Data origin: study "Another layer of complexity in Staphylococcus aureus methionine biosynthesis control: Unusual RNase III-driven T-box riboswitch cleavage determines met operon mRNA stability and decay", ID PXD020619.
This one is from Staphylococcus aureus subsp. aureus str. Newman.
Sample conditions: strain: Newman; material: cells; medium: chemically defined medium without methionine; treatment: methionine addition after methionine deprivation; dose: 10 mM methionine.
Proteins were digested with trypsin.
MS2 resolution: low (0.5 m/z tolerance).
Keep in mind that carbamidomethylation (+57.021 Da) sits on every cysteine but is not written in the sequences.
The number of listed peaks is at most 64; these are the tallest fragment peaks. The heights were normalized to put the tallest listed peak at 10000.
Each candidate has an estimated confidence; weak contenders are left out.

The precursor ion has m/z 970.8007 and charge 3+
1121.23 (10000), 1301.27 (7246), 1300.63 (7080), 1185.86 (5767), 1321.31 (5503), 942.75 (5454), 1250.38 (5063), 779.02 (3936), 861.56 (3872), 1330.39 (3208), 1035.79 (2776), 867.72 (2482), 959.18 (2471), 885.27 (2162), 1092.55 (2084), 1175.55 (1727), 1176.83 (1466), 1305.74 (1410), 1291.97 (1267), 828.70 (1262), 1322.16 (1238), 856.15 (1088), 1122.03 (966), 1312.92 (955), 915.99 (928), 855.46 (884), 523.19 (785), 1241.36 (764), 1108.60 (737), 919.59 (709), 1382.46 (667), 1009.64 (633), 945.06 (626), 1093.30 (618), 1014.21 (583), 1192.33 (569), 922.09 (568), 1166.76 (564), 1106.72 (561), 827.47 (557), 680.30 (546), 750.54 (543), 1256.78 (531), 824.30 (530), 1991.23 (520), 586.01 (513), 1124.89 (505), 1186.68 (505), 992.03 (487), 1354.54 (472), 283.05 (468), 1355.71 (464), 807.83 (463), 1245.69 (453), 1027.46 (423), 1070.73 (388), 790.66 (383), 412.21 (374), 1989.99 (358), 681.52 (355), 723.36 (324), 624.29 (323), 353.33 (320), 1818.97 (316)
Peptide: FYTEEGNWDLVGNNTPVFFFR[+10.0083]DPK[+8.0142]
Chance of being right: 99%
Modifications: a heavy SILAC label on R21 and a heavy SILAC label on K24
Intensity explained: 71%
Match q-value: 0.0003
Order not shown by the fragments: N13-T15, V17-F18, F20-D22, P23-K24
Ions assigned: 283.05 = a2; 412.21 = b3; 523.19 = b4-H2O; 586.01 = y9^2; 680.30 = y5; 750.54 = y12^2; 779.02 = y13^2; 824.30 = b7-NH3; 827.47 = y6; 828.70 = y14^2; 861.56 = y22-H2O^3 or b15-H2O^2; 867.72 = y22^3; 885.27 = y15^2; 915.99 = y23-H2O^3; 919.59 = b16^2; 922.09 = y23^3; 942.75 = y16^2; 1027.46 = b8; 1035.79 = y17^2; 1092.55 = y18^2; 1121.23 = y19^2; 1176.83 = y20-H2O^2; 1185.86 = y20^2; 1250.38 = y21^2; 1291.97 = y22-H2O^2 or y22-NH3^2; 1300.63 = y22^2; 1321.31 = b22-H2O^2; 1330.39 = b22^2; 1354.54 = b11; 1355.71 = b11 isotope; 1382.46 = y23^2